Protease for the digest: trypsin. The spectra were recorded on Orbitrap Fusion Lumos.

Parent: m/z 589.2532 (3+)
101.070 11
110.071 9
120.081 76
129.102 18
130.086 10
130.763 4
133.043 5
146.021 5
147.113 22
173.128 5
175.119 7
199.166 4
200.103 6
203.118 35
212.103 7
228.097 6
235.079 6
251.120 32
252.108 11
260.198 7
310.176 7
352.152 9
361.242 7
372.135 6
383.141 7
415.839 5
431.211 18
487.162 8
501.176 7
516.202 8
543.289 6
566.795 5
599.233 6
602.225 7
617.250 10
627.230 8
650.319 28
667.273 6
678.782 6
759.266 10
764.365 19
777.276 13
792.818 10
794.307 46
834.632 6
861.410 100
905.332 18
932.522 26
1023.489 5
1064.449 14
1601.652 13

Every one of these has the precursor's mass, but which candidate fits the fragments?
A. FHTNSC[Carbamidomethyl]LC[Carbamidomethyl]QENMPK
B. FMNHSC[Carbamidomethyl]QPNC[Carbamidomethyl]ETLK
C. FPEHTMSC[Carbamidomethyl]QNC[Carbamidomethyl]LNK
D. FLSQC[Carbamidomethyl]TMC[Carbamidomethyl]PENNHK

Final answer: B, FMNHSC[Carbamidomethyl]QPNC[Carbamidomethyl]ETLK. b and y ions matched in the spectrum: 1 for A, 10 for B, 1 for C and 1 for D.

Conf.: secure
Ion assignments: 101.07: Q immonium; 110.07: H immonium; 120.08: F immonium; 129.10: y1-H2O; 130.09: y1-NH3; 133.04: C(cam) immonium; 147.11: y1; 212.10: internal PN; 251.12: a2; 252.11: internal NH; 260.20: y2; 361.24: y3; 372.14: internal PNC[Carbamidomethyl]; 431.21: y7++; 501.18: internal PNC[Carbamidomethyl]E; 599.23: b5-H2O; 602.23: internal PNC[Carbamidomethyl]ET; 617.25: b5; 650.32: y5; 678.78: y11-NH3++; 759.27: b6-H2O; 764.37: y6; 777.28: b6; 861.41: y7; 905.33: b7; 1601.65: b13-H2O